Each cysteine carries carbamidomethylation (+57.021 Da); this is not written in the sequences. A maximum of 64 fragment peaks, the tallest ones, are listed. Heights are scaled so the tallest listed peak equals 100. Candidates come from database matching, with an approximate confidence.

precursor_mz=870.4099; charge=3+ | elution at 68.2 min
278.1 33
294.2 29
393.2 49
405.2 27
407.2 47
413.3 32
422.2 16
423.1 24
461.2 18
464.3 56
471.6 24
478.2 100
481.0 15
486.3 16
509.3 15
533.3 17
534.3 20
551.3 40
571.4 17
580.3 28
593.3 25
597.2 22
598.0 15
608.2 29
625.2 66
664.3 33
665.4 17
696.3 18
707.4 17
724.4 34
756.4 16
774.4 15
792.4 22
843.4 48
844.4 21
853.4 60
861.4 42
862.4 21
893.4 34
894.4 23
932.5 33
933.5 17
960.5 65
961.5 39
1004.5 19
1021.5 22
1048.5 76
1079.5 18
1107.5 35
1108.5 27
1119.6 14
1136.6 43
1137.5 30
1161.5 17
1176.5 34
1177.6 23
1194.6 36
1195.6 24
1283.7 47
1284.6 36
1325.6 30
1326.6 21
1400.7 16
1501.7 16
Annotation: 960.5 is b10; 843.4 is b9-H2O; 1283.7 is y10; 1136.6 is y9; 861.4 is b9; 551.3 is y4; 1284.6 is y10 isotope; 1194.6 is b12; 1107.5 is b11; 893.4 is y7; 664.3 is y5; 1137.5 is y9 isotope; 1325.6 is b13; 294.2 is y2; 405.2 is y3-H2O; 1108.5 is b11 isotope; 1195.6 is b12 isotope; 423.1 is y3; 894.4 is y7 isotope; 1021.5 is y8; 792.4 is y6; 862.4 is b9 isotope; 1326.6 is b13 isotope; 534.3 is y4-NH3; 1004.5 is y8-NH3; 665.4 is y5 isotope; 533.3 is y4-H2O; 756.4 is b8-H2O; 486.3 is b4; 1501.7 is y12; 481.0 is b10^2+; 774.4 is b8 or y6-H2O; 1119.6 is y9-NH3
Rank 1: RTVEGGSSSVFSMFDQTQIQEFK via the M+1 peak
Estimated confidence: 0.80
Observed mass: 2608.208 Da (M+1 peak)

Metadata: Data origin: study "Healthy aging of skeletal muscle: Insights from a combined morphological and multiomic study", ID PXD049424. Material from Homo sapiens was analysed. Conditions of this sample: material: skeletal muscle biopsy; clinical group: healthy (no neuromuscular disorder); extract: whole tissue protein lysate, tryptic digest. Protein cleavage by trypsin. Measured on Orbitrap Fusion Lumos (HCD). Fragment m/z values are accurate only to about 0.5.